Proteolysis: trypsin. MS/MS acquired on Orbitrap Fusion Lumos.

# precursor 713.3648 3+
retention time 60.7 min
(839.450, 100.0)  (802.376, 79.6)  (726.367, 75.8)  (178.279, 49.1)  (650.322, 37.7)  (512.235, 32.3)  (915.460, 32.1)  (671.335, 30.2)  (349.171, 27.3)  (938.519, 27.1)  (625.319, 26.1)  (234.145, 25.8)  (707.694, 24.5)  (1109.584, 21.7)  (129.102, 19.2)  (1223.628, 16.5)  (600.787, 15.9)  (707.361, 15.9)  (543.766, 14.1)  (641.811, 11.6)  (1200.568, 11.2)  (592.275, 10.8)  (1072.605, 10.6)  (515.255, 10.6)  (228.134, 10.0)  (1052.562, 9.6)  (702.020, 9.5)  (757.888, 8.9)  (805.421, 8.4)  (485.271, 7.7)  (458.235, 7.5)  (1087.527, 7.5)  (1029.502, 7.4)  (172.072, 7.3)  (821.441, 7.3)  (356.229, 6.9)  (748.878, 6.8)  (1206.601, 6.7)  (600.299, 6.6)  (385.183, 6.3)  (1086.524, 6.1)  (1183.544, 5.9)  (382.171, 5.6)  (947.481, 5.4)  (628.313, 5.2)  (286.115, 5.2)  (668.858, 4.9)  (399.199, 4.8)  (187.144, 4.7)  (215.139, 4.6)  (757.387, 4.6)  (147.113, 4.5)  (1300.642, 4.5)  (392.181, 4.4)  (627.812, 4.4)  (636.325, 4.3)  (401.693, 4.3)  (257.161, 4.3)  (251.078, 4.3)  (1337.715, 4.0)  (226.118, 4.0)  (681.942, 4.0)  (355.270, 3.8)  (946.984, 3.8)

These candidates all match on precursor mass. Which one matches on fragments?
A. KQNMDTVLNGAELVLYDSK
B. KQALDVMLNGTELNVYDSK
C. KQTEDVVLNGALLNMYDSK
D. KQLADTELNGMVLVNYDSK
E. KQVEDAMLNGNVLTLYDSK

E - KQVEDAMLNGNVLTLYDSK. The matched b and y ions number 7 for A, 7 for B, 5 for C, 7 for D and 29 for E.

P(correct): 0.99
Ion assignments:
* 147.113 = y1+
* 234.145 = y2+
* 349.171 = y3+
* 512.235 = y4+
* 625.319 = y5+
* 726.367 = y6+
* 839.450 = y7+
* 938.519 = y8+
* 1052.562 = y9+
* 1109.584 = y10+
* 1223.628 = y11+
* 668.858 = y12++
* 257.161 = b2+
* 356.229 = b3+
* 485.271 = b4+
* 600.299 = b5+
* 671.335 = b6+
* 802.376 = b7+
* 401.693 = b7++
* 915.460 = b8+
* 458.235 = b8++
* 1029.502 = b9+
* 515.255 = b9++
* 1086.524 = b10+
* 543.766 = b10++
* 1200.568 = b11+
* 600.787 = b11++
* 650.322 = b12++
* 757.387 = b14++
* 129.102 = y1-H2O+
* 821.441 = y7-H2O+
* 1206.601 = y11-NH3+
* 1183.544 = b11-NH3+
* 592.275 = b11-NH3++
* 641.811 = b12-NH3++
* 748.878 = b14-NH3++
* 805.421 = b15-NH3++
* 707.361 = p-H2O+++
* 707.694 = p-NH3+++
* 172.072 = NG internal
* 187.144 = LT-CO internal
* 215.139 = LT internal
* 228.134 = QV internal
* 286.115 = NGN internal
* 385.183 = NGNV internal
* 392.181 = LYD internal
* 399.199 = LNGN internal
* 1087.527 = b10+ iso1